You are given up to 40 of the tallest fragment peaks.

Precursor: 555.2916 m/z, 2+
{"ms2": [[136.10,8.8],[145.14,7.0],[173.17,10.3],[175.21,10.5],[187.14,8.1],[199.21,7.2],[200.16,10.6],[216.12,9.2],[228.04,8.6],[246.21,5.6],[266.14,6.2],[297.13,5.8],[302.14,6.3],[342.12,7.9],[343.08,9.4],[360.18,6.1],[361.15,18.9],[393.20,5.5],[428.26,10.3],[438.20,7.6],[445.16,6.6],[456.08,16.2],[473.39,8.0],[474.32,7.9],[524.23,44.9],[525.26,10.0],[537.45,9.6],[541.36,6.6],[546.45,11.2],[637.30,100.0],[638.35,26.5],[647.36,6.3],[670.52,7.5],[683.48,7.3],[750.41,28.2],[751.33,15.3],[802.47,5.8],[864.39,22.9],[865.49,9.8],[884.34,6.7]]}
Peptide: SGTNILYWR - 99%
Chemical formula: C51H76N14O14
Monoisotopic mass: 1108.5665 Da
Matched intensity: 69%
Neutral mass: 1108.569 Da
Peak labels: Y immonium (136.10), b2 (145.14), y1 (175.21), b3-H2O (228.04), b3 (246.21), b4-H2O (342.12), b4-NH3 or y2-H2O (343.08), b4 (360.18), y2 (361.15), a5 (445.16), b5 (473.39), y3 (524.23), y3 isotope (525.26), precursor-H2O²⁺ (546.45), y4 (637.30), y4 isotope (638.35), y5 (750.41), y5 isotope (751.33), y6 (864.39), y6 isotope (865.49)

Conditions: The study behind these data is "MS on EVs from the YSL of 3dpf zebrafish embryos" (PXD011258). Species sampled: Danio rerio. Embryos dissociated with collagenase I; exosomes isolated from supernatant by ultracentrifugation; GFP-trap enrichment; nanoLC C18 100 min gradient on Orbitrap Fusion, HCD with ion trap MS2. Sample conditions: material: extracellular vesicles. Proteins were proteolysed with trypsin. Spectra were acquired by HCD fragmentation; the instrument was LTQ Orbitrap. Low-resolution MS/MS; allow 0.5 m/z on fragment masses.